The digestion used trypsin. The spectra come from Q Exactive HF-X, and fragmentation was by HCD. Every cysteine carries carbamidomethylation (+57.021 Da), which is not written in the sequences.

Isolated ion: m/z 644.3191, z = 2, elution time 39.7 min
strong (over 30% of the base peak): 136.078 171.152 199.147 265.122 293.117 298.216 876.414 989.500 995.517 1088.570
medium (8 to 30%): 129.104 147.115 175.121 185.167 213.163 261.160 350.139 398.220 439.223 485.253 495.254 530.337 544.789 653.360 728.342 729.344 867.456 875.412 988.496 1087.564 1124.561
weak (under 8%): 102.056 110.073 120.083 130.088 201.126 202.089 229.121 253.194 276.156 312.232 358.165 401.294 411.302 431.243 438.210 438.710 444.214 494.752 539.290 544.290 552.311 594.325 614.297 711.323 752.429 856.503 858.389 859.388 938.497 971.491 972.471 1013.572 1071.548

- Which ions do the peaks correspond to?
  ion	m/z
E immonium	102.056
y1-18	129.104
y1-17	130.088
Y immonium	136.078
y1	147.115
a2	265.122
y2	276.156
b2	293.117
b3	350.139
y3	439.223
y4	552.311
y5	653.360
y6	752.429
y7	867.456
y8	938.497
y9	995.517
y10	1124.561

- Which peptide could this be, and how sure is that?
  1. YEGADVTIYEK: 99%
Looks chimeric with: VVVLFNESHNK (2+, m/z 643.36): b2 199.147, y2 261.160, b3 298.216, y3 398.220, b4 411.302, y4 485.253, y5 614.297, y6 728.342, y7 875.412, y8 988.496, y9 1087.564